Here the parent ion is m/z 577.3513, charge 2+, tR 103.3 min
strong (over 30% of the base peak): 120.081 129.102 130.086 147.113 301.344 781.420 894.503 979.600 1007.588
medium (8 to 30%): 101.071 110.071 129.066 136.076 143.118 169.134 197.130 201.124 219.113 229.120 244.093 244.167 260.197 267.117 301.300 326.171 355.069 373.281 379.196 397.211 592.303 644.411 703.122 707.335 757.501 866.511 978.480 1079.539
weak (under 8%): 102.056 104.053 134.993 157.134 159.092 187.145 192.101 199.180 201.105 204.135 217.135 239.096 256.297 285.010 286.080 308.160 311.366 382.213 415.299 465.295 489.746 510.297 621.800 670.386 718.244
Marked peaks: 101.071 [Imm-Q] | 129.102 [y1-18] | 130.086 [y1-17] | 147.113 [y1] | 197.130 [a2] | 201.124 [int(DL-28)] | 229.120 [int(DL)] | 260.197 [y2] | 308.160 [b3-18] | 326.171 [b3] | 373.281 [y3] | 379.196 [b4-18] | 382.213 [b7-18^2] | 397.211 [b4] | 465.295 [y8^2] | 510.297 [b5] | 644.411 [y5] | 757.501 [y6] | 781.420 [b7] | 866.511 [a8] | 894.503 [b8] | 979.600 [a9] | 1007.588 [b9]
Possible identities:
1. [-17.0265]-QLTALRDLIK [confident]
Modifications: cyclisation to pyroglutamate on the N-terminus
Molecular formula: C52H92N14O15
Precursor mass error: +1.2 ppm
Explained intensity: 60%
Cleavages seen: 7 of 9
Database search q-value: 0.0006
Looks chimeric with: GADIMYTGTLDCWRK (3+, m/z 577.27): 129.066 [b2] | 244.093 [b3] | 592.303 [y4] | 707.335 [y5] | 978.480 [y8]

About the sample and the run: In terms of species, the sample is from Mus musculus. Conditions of this sample: strain: C57BL/10J; extract: SDS lysate, MED FASP LysC and trypsin digest. Protease for the digest: trypsin. MS/MS on Q Exactive HF, fragmentation by HCD.